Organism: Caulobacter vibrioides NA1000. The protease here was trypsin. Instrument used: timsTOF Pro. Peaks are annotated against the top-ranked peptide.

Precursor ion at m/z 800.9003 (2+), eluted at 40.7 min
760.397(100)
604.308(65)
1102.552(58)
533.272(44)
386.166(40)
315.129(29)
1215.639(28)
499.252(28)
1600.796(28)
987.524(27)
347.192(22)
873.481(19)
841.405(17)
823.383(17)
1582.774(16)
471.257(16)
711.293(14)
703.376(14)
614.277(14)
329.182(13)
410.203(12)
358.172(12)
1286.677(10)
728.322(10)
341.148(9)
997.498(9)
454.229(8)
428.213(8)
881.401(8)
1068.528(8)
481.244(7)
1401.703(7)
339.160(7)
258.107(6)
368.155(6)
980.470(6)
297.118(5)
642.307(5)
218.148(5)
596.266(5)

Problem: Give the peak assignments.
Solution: [(760.397, "y7"), (604.308, "y5"), (1102.552, "y10"), (533.272, "y4"), (386.166, "b5"), (315.129, "b4"), (1215.639, "y11"), (499.252, "b6"), (1600.796, "prec"), (987.524, "y9"), (347.192, "y3"), (873.481, "y8"), (841.405, "b9"), (471.257, "a6"), (711.293, "b8-NH3"), (703.376, "y6"), (614.277, "b7"), (329.182, "y3-H2O"), (358.172, "a5"), (1286.677, "y12"), (728.322, "b8"), (997.498, "b11"), (881.401, "b10-NH3"), (1068.528, "b12"), (481.244, "b6-H2O"), (1401.703, "y13"), (258.107, "AAD internal"), (368.155, "b5-H2O"), (980.470, "b11-NH3"), (297.118, "b4-H2O"), (218.148, "y2"), (596.266, "b7-H2O")]

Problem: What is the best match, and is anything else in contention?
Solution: GAADALDNLGVAWEAK (99%)

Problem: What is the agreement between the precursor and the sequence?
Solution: m/z calculated: 800.9019. Resulting error: -2.0 ppm.

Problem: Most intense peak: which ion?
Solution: For m/z 760.397, the assignment is y7: the last 7 residues (GVAWEAK), charge 1+.

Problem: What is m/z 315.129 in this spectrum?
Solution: m/z 315.129 is assigned as b4, that is, the first 4 residues (GAAD), charge 1+.

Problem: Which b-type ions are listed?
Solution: b4, b5, b6, b7, b8, b9, b11 and b12.